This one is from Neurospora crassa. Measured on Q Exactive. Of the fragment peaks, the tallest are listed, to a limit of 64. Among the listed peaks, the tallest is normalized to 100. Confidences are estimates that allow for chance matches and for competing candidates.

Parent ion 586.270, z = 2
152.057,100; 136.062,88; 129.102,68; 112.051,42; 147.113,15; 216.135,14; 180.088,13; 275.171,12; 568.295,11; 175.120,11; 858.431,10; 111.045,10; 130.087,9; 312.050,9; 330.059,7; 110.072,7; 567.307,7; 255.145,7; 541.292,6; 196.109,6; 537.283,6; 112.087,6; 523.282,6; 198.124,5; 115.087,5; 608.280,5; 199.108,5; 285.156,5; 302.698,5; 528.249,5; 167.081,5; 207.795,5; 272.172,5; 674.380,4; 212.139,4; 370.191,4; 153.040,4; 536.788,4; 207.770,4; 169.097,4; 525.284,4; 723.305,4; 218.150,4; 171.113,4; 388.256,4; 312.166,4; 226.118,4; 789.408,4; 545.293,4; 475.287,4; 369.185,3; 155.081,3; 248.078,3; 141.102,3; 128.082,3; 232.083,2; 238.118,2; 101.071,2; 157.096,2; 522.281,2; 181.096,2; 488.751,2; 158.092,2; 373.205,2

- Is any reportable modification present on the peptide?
  Modified: yes (phosphorylation on S3).

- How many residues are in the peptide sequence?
  Peptide length = 11 residues.

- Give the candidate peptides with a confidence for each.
  SKS(+79.97)DAQSIGAK
Estimated confidence: 95%
Could also be: S(+79.97)KSDAQSIGAK - 5%
The site of the modification is ambiguous.

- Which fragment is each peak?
  * 147.113 = y1 +K
* 218.150 = y2 +A
* 275.171 = y3 +G
* 388.256 = y4 +I
* 475.287 = y5 +S
* 674.380 = y7 +AQ
* 789.408 = y8 +D
* 216.135 = b2 +SK
* 129.102 = y1-H2O
* 130.087 = y1-NH3
* 858.431 = y9-H3PO4
* 198.124 = b2-H2O
* 199.108 = b2-NH3
* 285.156 = b3-H3PO4
* 537.283 = parent-H3PO4 2+
* 101.071 = Imm-Q

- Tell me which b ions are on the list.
  b2.